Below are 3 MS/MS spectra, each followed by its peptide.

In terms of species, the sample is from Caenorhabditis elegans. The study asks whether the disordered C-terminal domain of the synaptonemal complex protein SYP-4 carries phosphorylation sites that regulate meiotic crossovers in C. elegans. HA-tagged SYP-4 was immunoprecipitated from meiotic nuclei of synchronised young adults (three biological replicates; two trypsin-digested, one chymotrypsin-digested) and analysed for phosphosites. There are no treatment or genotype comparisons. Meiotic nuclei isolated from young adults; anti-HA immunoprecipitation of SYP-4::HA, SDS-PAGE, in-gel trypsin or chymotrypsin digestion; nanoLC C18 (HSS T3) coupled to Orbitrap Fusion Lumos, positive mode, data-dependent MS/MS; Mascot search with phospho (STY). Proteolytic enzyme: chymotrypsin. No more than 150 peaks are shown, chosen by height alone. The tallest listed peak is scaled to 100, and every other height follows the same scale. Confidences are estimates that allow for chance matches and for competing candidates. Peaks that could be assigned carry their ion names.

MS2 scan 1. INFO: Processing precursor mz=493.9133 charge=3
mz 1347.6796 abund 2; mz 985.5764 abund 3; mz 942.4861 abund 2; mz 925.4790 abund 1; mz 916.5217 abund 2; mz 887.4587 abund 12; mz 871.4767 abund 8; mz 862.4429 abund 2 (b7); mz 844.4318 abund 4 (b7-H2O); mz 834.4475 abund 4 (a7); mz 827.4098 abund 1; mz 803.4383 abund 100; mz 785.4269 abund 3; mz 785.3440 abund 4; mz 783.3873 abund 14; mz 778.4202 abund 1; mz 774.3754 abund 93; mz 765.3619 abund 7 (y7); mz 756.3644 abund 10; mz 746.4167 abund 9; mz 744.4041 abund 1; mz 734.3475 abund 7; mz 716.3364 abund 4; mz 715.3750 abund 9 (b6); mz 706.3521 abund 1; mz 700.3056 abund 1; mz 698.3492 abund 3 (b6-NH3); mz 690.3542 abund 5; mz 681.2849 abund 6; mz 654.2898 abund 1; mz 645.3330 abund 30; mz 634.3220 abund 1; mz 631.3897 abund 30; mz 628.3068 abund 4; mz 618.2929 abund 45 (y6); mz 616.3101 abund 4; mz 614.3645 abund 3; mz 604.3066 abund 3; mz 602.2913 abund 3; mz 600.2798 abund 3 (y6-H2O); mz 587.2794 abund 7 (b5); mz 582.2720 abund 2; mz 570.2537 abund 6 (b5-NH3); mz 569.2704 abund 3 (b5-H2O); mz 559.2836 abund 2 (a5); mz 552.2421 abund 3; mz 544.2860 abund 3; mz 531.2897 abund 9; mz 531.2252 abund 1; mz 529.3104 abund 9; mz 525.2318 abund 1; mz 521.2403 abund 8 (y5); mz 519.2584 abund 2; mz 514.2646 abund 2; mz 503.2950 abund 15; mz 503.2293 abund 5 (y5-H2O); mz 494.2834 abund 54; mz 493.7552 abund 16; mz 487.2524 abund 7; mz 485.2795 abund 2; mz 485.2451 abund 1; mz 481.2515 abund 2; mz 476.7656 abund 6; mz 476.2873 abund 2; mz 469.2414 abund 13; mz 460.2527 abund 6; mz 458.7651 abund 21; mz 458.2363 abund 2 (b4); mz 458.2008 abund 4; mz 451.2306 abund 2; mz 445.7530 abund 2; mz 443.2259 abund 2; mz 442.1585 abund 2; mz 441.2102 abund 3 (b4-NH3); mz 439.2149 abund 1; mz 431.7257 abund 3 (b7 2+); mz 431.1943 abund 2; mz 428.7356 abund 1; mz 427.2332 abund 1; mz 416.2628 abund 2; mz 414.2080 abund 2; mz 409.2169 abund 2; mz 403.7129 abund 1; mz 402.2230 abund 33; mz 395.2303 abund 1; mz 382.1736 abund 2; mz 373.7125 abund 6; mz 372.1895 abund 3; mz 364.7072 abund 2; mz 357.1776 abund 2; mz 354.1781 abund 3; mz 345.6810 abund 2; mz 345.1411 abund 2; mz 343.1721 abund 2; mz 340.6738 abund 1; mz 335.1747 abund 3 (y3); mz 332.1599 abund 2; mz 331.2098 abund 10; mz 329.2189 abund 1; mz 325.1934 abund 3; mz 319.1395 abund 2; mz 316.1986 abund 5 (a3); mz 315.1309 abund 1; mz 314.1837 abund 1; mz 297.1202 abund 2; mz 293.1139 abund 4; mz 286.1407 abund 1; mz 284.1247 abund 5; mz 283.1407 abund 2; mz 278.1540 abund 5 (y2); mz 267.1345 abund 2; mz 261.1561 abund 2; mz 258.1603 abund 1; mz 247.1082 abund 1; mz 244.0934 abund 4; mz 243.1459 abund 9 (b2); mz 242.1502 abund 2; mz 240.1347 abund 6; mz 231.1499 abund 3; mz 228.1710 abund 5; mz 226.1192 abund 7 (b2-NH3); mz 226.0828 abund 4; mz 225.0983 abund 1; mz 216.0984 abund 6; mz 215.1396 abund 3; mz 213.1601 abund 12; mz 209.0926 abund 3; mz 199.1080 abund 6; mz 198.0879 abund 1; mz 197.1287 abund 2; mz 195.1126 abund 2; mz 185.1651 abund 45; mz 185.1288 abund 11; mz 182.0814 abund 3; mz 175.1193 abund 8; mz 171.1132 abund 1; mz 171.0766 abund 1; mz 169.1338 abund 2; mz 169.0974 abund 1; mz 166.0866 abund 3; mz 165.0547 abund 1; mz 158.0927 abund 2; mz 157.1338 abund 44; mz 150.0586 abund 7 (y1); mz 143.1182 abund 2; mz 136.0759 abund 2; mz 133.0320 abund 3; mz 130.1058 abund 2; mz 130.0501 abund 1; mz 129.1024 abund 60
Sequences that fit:
#1 KNTNEKFPEGGKM, probability 0.99
Elemental formula: C63H102N18O21S
Observed mass: 1478.718 Da

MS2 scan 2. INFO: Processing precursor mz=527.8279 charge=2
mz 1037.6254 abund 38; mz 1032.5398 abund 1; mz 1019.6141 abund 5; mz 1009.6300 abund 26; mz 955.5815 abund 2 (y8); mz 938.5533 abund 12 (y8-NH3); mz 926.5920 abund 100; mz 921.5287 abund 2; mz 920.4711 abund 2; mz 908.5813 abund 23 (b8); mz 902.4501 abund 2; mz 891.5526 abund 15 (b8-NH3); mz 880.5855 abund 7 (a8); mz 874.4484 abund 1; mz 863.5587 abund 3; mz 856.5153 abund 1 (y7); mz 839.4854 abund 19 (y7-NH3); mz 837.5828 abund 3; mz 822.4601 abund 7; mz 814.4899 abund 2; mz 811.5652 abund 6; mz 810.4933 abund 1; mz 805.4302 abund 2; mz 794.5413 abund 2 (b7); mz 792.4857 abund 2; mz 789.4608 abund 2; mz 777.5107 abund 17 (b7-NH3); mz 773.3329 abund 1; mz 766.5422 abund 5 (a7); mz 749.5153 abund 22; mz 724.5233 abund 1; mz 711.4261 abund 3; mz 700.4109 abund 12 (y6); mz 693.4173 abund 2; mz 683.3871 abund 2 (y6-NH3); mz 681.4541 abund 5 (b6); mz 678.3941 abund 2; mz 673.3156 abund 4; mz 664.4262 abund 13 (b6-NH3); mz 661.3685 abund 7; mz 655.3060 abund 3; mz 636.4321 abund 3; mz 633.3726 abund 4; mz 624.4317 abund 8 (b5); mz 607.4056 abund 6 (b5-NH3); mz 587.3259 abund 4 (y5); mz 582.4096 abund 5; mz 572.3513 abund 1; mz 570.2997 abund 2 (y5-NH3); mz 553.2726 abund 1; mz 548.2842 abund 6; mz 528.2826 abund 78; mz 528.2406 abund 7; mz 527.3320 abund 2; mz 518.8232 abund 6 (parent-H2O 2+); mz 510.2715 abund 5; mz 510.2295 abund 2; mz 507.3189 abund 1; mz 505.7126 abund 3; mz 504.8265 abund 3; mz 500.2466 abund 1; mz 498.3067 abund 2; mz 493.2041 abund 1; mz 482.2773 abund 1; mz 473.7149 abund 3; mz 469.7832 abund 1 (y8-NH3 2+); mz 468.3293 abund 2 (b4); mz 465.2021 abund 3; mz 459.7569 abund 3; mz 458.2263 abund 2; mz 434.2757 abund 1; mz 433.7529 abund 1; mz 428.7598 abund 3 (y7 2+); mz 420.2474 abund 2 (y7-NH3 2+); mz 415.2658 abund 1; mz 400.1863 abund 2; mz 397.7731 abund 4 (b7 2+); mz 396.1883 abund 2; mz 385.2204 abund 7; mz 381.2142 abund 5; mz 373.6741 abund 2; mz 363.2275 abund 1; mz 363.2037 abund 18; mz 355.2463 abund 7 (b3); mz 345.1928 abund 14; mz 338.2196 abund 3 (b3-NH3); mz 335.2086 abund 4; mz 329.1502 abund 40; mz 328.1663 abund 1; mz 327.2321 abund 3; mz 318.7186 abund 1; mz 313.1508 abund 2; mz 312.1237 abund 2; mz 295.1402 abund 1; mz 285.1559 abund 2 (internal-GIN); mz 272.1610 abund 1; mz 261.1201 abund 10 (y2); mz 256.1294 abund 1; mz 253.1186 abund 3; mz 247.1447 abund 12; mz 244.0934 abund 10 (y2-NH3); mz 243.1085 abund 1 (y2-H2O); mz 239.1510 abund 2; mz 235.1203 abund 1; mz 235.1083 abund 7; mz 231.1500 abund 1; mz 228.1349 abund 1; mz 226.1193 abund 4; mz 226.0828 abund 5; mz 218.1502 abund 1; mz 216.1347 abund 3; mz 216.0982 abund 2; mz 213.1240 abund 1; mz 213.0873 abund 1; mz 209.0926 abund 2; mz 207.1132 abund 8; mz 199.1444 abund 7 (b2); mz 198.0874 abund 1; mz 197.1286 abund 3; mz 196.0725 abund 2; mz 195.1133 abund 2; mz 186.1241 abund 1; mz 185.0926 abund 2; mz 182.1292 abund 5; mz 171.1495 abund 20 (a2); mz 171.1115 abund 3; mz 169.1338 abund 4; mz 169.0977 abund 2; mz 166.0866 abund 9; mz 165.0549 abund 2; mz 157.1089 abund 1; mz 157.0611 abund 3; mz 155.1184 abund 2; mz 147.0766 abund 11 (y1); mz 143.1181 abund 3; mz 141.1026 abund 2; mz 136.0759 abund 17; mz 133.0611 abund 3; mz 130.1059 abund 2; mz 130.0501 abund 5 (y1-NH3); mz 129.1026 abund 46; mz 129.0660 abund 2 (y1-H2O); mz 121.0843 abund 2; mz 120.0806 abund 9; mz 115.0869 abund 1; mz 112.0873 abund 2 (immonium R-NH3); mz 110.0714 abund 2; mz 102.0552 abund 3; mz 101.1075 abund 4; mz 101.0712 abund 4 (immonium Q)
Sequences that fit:
#1 VVRIRGINQ, probability 0.99
Elemental formula: C45H83N17O12
Observed mass: 1053.641 Da

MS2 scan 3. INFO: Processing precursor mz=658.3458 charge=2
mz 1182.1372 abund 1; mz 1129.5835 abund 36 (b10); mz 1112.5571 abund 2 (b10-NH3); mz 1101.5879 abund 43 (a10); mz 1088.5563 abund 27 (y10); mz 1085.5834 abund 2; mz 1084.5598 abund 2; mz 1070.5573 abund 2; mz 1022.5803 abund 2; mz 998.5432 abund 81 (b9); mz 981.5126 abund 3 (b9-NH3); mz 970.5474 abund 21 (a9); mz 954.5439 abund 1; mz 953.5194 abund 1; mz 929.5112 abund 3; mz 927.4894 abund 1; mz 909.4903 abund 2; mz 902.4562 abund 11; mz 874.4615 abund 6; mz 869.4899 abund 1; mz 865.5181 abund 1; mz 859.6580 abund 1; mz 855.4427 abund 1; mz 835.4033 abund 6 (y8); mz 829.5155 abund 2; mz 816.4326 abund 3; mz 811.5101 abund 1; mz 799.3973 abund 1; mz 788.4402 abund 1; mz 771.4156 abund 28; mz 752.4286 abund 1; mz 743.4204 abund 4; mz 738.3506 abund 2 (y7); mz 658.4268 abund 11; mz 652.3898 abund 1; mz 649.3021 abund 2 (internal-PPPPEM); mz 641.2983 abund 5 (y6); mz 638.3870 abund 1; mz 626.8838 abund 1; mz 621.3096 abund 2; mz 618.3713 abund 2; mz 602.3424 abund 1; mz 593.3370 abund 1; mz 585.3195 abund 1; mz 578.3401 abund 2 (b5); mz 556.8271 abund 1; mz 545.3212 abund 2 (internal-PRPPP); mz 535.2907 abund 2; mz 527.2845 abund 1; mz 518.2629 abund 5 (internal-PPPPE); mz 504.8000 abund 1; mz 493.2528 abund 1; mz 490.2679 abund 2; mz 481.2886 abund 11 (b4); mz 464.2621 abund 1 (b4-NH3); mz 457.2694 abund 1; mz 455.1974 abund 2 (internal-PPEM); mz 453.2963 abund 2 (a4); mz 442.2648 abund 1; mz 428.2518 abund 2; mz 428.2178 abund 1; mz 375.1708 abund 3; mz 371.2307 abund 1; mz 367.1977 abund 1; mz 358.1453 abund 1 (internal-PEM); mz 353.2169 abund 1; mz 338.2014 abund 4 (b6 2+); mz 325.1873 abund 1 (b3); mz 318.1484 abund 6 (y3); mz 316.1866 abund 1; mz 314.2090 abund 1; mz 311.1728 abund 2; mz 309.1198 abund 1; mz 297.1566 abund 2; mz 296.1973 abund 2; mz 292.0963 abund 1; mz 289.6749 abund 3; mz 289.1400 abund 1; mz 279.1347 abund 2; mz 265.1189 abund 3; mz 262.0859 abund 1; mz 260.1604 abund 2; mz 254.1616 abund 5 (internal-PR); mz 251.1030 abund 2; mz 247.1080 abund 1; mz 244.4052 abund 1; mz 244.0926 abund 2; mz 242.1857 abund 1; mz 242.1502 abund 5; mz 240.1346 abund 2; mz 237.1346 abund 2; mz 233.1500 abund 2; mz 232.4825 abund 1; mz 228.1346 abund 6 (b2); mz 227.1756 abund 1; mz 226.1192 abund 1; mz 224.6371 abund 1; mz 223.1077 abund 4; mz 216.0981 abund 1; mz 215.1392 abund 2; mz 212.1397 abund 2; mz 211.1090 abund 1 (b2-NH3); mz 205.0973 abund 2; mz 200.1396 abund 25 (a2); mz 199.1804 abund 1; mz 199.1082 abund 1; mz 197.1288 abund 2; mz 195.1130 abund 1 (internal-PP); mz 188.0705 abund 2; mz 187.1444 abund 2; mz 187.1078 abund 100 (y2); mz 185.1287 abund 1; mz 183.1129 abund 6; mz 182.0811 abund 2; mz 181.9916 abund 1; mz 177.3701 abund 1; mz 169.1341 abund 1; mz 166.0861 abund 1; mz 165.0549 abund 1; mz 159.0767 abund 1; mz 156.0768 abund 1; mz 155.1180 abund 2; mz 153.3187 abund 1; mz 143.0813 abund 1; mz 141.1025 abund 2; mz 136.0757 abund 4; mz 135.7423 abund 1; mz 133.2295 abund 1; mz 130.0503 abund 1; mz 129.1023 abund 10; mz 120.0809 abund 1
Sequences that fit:
#1 NLPRPPPPEMPA, probability 0.99
Elemental formula: C59H94N16O16S
Observed mass: 1314.677 Da